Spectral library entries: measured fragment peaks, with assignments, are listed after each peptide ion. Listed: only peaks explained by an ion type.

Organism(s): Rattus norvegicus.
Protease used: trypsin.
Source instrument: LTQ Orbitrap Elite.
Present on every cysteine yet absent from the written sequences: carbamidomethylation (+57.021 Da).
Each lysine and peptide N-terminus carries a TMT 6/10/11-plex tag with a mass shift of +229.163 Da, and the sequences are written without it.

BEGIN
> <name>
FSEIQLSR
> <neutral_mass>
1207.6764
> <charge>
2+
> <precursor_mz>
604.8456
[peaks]
101.071=0.06 imm Q
102.055=0.04 imm E
112.087=0.05 imm R-NH3
120.081=0.08 imm F
158.092=0.15 y1-NH3+
175.119=0.45 y1+
230.170=1.00 intact tag
245.124=0.09 y2-NH3+
262.151=0.04 y2+
349.243=0.07 a1+
358.209=0.04 y3-NH3+
375.236=0.04 y3+
377.238=0.08 b1+
464.271=0.07 b2+
565.318=0.05 a3+
593.313=0.35 b3+
595.837=0.05 precursor-H2O++
616.382=0.11 y5+
706.398=0.16 b4+
832.453=0.11 y7+
834.455=0.19 b5+
END
Assignment confidence: confident

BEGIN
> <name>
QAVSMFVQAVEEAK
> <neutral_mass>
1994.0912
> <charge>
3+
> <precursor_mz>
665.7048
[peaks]
101.071=0.21 imm Q
104.053=0.21 imm M
120.081=0.71 imm F
228.134=0.16 internal VQ
229.118=0.09 internal VE
230.170=0.35 intact tag
358.228=0.11 b1+
376.275=0.55 y1+
429.268=0.16 b2+
447.313=0.48 y2+
528.334=0.24 b3+
576.356=0.46 y3+
597.360=0.21 b4-H2O+
615.365=0.38 b4+
687.392=0.10 y4-H2O+
705.398=0.54 y4+
728.401=0.15 b5-H2O+
746.407=1.00 b5+
804.469=0.34 y5+
893.474=0.87 b6+
992.542=0.41 b7+
END
Assignment confidence: confident

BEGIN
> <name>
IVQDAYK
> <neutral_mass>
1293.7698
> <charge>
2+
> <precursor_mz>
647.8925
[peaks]
136.075=0.03 imm Y
230.170=1.00 intact tag
315.259=0.26 a1+
343.162=0.02 internal VQD
343.254=0.36 b1+
376.276=0.26 y1+
414.198=0.02 internal VQDA
414.327=0.03 a2+
442.323=0.19 b2+
539.340=0.13 y2+
542.386=0.03 a3+
570.382=0.09 b3+
610.377=0.33 y3+
639.381=0.02 precursor-NH3++
685.409=0.26 b4+
725.404=0.11 y4+
728.450=0.02 a5+
756.447=0.10 b5+
835.453=0.02 y5-H2O+
836.438=0.04 y5-NH3+
853.463=0.17 y5+
891.516=0.03 a6+
919.509=0.06 b6+
952.531=0.28 y6+
END
Assignment confidence: confident

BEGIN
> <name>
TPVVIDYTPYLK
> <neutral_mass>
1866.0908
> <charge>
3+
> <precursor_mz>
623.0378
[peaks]
136.076=1.00 imm Y
230.170=0.63 intact tag
233.128=0.32 internal PY-CO
261.124=0.23 internal PY
331.219=0.24 b1+
376.276=0.91 y1+
489.360=0.73 y2+
527.338=0.56 b3+
626.409=0.88 b4+
652.423=0.48 y3+
749.475=0.72 y4+
854.521=0.83 b6+
END
Assignment confidence: confident

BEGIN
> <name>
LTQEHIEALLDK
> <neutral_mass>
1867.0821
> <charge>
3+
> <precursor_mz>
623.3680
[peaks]
102.055=0.11 imm E
110.071=1.00 imm H
230.170=0.52 intact tag
243.135=0.07 internal IE
267.110=0.05 internal EH
315.260=0.05 a1+
343.255=0.09 b1+
376.276=0.56 y1+
419.735=0.71 b5++
444.304=0.08 b2+
476.276=0.10 b6++
491.303=0.24 y2+
540.798=0.32 b7++
572.362=0.18 b3+
576.316=0.11 b8++
604.387=0.31 y3+
673.409=0.13 a4+
701.403=0.71 b4+
717.471=0.17 y4+
788.507=0.20 y5+
838.461=0.11 b5+
917.552=0.24 y6+
END
Assignment confidence: confident